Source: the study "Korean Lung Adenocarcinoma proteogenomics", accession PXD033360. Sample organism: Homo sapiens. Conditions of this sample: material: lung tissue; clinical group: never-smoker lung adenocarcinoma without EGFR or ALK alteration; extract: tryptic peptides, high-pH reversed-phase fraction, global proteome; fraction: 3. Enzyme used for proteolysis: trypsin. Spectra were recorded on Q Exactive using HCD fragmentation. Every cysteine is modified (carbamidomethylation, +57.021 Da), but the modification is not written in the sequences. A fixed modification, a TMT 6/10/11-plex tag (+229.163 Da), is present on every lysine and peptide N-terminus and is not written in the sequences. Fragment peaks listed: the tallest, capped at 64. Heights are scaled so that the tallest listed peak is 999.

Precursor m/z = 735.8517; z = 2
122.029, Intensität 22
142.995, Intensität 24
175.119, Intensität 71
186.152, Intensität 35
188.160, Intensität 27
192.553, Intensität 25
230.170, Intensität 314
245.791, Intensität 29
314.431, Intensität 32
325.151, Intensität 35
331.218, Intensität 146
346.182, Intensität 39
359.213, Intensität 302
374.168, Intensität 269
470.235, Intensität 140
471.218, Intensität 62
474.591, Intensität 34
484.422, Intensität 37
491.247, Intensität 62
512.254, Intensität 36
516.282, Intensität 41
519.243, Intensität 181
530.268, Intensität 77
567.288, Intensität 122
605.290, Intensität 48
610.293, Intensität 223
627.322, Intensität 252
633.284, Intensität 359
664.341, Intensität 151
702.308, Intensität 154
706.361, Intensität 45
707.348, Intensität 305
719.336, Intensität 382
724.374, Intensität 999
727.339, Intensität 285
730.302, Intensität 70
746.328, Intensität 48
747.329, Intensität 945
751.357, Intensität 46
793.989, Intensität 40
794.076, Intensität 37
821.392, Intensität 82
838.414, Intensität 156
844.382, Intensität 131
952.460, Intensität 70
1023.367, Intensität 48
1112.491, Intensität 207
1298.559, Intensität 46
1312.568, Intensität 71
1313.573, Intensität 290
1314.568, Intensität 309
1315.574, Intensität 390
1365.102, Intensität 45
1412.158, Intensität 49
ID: ECNNPPPSGGGR
Confidence in the match: very high, 99%
Mods: only the fixed ones
Theoretical neutral mass: 1469.6884 Da
Explained intensity: 69%
Cleavages seen: 8 of 11
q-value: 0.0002
From protein: Complement component C7 (C7, P10643)
Protein positions: 522-533
Observed mass: 1469.689 Da
Residues whose order the peaks leave open: P7-S8
Marked peaks: 175.12 [y1], 346.18 [y4], 530.27 [y6], 627.32 [y7], 724.37 [y8], 838.41 [y9], 952.46 [y10], 1112.49 [y11], 359.21 [b1], 519.24 [b2], 633.28 [b3], 747.33 [b4], 844.38 [b5], 512.25 [y6-18], 610.29 [y7-17], 706.36 [y8-18], 707.35 [y8-17], 821.39 [y9-17], 730.30 [b4-17], 331.22 [a1], 491.25 [a2], 605.29 [a3], 719.34 [a4], 727.34 [precursor-17(2+)], 230.17 [intact tag]